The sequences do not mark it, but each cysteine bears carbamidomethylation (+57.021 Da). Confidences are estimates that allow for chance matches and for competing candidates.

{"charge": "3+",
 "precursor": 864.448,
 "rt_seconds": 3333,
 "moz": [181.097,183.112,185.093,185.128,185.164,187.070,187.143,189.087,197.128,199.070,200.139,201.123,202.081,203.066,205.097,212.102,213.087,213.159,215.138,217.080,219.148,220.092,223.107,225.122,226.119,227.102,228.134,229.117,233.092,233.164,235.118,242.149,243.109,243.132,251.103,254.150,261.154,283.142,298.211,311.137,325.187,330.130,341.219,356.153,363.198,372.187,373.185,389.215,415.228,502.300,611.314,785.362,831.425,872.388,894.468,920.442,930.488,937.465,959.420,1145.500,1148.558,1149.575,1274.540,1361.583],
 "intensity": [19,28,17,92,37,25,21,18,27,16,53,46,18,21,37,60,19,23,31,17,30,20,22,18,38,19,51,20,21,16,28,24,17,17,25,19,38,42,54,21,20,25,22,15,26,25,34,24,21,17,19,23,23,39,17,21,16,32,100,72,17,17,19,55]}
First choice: ISK(succ)EHLEPNLEGLTVEEAIQNK
Estimated probability: 40%
Other contenders: something unlisted (60%)
Neutral mass: 2590.322 Da
Peak annotations:
201.123 → b2
261.154 → y2
937.465 → b7
183.112 → b2-18
372.187 → y3-17
389.215 → y3
831.425 → y7
920.442 → b7-17
502.300 → y4
1148.558 → b9
930.488 → y8

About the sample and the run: The digesting enzyme was trypsin. Dissociation method: HCD.